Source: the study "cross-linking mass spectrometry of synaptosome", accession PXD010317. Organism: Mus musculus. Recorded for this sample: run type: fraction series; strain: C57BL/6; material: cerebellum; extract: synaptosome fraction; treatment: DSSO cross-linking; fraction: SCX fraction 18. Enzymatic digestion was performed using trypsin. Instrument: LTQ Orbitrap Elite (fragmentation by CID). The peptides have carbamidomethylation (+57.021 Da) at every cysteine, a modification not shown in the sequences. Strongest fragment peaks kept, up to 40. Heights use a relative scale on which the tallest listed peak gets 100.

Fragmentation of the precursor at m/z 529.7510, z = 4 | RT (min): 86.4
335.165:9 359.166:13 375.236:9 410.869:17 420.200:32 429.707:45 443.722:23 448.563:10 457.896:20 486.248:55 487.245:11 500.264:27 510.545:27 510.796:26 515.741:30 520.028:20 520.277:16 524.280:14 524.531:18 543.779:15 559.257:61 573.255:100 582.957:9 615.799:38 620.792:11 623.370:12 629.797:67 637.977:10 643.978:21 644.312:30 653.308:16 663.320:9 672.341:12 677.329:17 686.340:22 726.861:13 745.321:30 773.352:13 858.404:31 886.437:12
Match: SADKDPMLLSGTHVMEGS[+27.9949]GR
Estimated confidence: 20%
Other possibilities: SADKDPMLLS[+27.9949]GTHVMEGSGR (15%); something unlisted (65%)
Positional isomers that this scan does not fully resolve.
Identified fragments for the first candidate: 420.200 -> y12 3+, 429.707 -> b8 2+, 457.896 -> y13 3+, 486.248 -> b9 2+, 573.255 -> y11 2+, 620.792 -> y12-H2O 2+, 629.797 -> y12 2+, 653.308 -> y18 3+, 677.329 -> b13 2+, 686.340 -> y13 2+, 726.861 -> b14 2+, 745.321 -> b7, 858.404 -> b8